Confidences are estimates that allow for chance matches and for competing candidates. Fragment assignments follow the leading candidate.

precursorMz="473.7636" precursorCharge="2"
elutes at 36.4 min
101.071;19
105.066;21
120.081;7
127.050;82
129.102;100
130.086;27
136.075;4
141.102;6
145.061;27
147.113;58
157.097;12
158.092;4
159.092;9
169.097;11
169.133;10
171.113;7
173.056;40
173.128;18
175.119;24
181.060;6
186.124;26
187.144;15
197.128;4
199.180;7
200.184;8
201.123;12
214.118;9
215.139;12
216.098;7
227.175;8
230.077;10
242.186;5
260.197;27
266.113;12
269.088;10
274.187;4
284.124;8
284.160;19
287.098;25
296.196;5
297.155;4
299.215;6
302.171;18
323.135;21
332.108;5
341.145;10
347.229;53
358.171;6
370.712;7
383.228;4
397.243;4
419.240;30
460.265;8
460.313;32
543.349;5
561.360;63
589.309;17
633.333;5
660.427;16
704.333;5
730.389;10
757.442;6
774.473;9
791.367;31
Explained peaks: y(1)-H2O = 129.102; y(1)-NH3 = 130.086; a(2) = 145.061; y(1) = 147.113; b(2) = 173.056; y(2)-H2O = 242.186; y(2) = 260.197; b(3)-H2O = 269.088; TLS-H2O internal = 284.160; b(3) = 287.098; TLS internal = 302.171; y(3) = 347.229; y(4) = 460.313; y(5)-H2O = 543.349; y(5) = 561.360; y(6) = 660.427; y(7)-NH3 = 757.442; y(7) = 774.473
Assignment: GDNVTLSLK (confidence 0.99)
PTMs: none
Formula: C40H71N11O15
Theoretical neutral mass: 945.5131 Da
Error: -0.5 ppm
Matched intensity: 49%
Bond coverage: 7 of 8
Neutral mass: 945.513 Da
Order not fixed by the main ion series: G1-D2

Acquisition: Sampled organism(s): Synechococcus elongatus PCC 7942 = FACHB-805. Conditions of this sample: strain: PCC 7942; material: isolated thylakoid membranes; genotype: wild type; medium: BG11; treatment: growth light (40 µmol photons m-2 s-1); time: 14 days. The peptides come from proteins digested with trypsin. Instrument: Q Exactive.